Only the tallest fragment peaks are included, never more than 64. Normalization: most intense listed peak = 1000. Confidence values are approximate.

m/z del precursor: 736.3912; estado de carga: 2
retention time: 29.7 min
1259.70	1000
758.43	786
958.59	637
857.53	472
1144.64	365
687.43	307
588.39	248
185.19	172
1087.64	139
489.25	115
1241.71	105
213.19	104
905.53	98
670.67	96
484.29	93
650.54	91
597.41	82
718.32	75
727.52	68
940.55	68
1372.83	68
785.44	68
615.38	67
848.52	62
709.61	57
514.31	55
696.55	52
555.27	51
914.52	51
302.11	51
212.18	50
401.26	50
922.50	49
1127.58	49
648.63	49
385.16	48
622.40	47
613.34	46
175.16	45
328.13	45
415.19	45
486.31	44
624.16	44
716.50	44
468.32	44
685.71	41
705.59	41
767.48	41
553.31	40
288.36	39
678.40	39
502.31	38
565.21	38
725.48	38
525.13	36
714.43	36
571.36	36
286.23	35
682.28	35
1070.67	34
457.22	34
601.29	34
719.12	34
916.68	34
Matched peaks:
175.16  y1
489.25  y4
588.39  y5
687.43  y6
758.43  y7
857.53  y8
958.59  y9
1087.64  y10
1144.64  y11
1259.70  y12
1372.83  y13
213.19  b2
328.13  b3
385.16  b4
514.31  b5
615.38  b6
714.43  b7
785.44  b8
286.23  y2-H2O
571.36  y5-NH3
940.55  y9-H2O
1070.67  y10-NH3
1127.58  y11-NH3
1241.71  y12-H2O
597.41  b6-H2O
767.48  b8-H2O
185.19  a2
486.31  a5
727.52  precursor-H2O 2+
Possible sequences:
#1 VLDGETVAVVNAER: secure, 99%
Theoretical neutral mass: 1470.7678 Da | Explained intensity: 75% | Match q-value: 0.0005 | Neutral mass: 1470.768 Da

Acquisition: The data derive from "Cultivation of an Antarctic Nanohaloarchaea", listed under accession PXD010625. Sample details: run type: fraction series; organism: Candidatus Nanohaloarchaeum antarcticus with Halorubrum lacusprofundi (enrichment co-culture); material: cells (whole cell protein extract); extract: SDS-PAGE gel slice, in-gel trypsin digest; fraction: gel slice 175-315 kDa. Peptides were generated by digestion with trypsin. Instrument used: Orbitrap Fusion Lumos. Low-resolution MS/MS; allow 0.5 m/z on fragment masses.